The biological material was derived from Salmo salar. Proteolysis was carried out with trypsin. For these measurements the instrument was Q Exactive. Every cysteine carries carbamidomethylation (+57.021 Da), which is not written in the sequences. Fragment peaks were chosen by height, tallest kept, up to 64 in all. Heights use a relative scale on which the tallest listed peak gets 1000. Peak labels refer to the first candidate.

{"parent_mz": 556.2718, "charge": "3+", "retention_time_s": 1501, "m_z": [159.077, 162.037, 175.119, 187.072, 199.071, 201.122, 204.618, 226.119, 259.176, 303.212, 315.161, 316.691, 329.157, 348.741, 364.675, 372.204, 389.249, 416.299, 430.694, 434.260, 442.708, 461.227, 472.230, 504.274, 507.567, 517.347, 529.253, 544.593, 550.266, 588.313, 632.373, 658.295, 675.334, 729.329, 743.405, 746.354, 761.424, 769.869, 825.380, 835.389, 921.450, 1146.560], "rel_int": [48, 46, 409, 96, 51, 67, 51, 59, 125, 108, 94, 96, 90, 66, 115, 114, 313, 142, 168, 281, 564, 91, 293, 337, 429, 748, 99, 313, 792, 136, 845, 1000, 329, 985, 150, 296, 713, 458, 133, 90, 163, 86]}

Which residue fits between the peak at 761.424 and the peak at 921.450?
The gap comes to 160.026. The residue that fits is cysteine (C) with carbamidomethylation, residue mass 160.031.

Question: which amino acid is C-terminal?
Residue: lysine (K).

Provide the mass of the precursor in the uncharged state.
Mass (neutral) 1665.794 Da, computed as (m/z − 1.00728) × 3.

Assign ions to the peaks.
{"159.077": "internal GE-CO", "187.072": "internal GE", "259.176": "y4^2", "303.212": "y2", "316.691": "y5^2", "329.157": "b6-H2O^2", "364.675": "b7-H2O^2", "372.204": "y6-H2O^2", "416.299": "y3", "461.227": "y7^2", "472.230": "b4-NH3", "517.347": "y4", "529.253": "b5-NH3", "550.266": "p-H2O^3", "632.373": "y5", "658.295": "b6-NH3", "675.334": "b6", "729.329": "b7-NH3", "743.405": "y6-H2O", "746.354": "b7", "761.424": "y6", "769.869": "y13^2", "921.450": "y7"}

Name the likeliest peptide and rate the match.
QGFRGEACEDTLRK (high)

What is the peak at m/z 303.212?
The peak at m/z 303.212 comes from y2, that is, the last 2 residues (RK), charge 1+.

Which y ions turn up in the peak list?
y2, y3, y4, y5, y6, y7 and y13.

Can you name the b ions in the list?
b6 and b7.

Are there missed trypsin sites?
missed=2; after R4 and R13.